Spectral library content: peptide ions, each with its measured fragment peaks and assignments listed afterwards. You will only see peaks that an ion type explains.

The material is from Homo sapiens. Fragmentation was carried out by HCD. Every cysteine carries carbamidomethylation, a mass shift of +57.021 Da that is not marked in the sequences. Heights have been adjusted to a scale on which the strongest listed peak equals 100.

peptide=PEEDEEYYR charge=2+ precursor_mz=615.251
136.076 11 immonium Y
175.119 13 y1
199.108 81 a2
227.103 48 b2
338.184 10 y2
501.246 15 y3
630.292 10 y4
759.331 52 y5
874.352 30 y6
985.394 9 y7-H2O
1003.401 100 y7
1132.448 74 y8
Posterior probability: 99%

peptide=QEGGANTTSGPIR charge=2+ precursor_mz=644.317
175.119 24 y1
186.087 5 int AN
216.097 11 int NT
241.081 10 b2-NH3
243.108 4 int GAN
298.102 21 b3-NH3
300.130 8 int GGAN
355.124 100 b4-NH3
368.231 3 y3-NH3
385.254 17 y3
414.221 8 y8-H2O^2
414.716 12 y8-NH3^2
426.160 28 b5-NH3
442.276 47 y4
449.740 4 y9-H2O^2
450.235 5 y9-NH3^2
478.253 5 y10-H2O^2
478.744 5 y10-NH3^2
506.761 7 y11-H2O^2
507.256 13 y11-NH3^2
529.308 70 y5
540.203 9 b6-NH3
630.355 71 y6
641.251 27 b7-NH3
713.393 9 y7-H2O
731.403 64 y7
827.436 20 y8-H2O
828.422 37 y8-NH3
845.445 73 y8
899.459 6 y9-NH3
916.481 7 y9
Posterior probability: 99%

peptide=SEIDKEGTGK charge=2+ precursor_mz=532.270
129.103 23 y1-H2O
130.087 5 y1-NH3
147.113 11 y1
189.088 68 a2
204.135 29 y2
217.083 100 b2
237.124 5 y5-H2O^2
330.167 5 b3
362.204 18 y4
367.689 4 y7^2
415.228 6 y8-H2O^2
424.233 57 y8^2
473.240 10 y5-H2O
479.745 7 y9-H2O^2
488.753 6 y9^2
491.246 27 y5
523.264 22 prec-H2O^2
619.342 34 y6
716.362 7 y7-H2O
734.371 87 y7
847.459 66 y8
Posterior probability: 99%

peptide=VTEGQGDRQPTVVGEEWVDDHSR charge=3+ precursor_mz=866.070
173.128 11 a2
175.119 28 y1
183.113 14 b2-H2O
201.123 15 b2
399.210 39 y3
514.238 32 y4
534.763 10 b10^2
576.275 63 b11-H2O^2
585.279 33 b11^2
625.808 14 b12-H2O^2
629.265 45 y5
634.816 11 b12^2
664.798 28 y11^2
684.339 12 b13^2
728.331 41 y6
860.064 35 prec-H2O^3
914.406 46 y7
971.456 37 b9
1041.995 10 b19^2
1043.452 43 y8
1134.025 22 y20^2
1169.541 14 b11
1172.493 11 y9
1198.553 30 y21^2
1229.523 100 y10
1268.623 27 b12
1328.589 40 y11
1367.684 16 b13
Posterior probability: 99%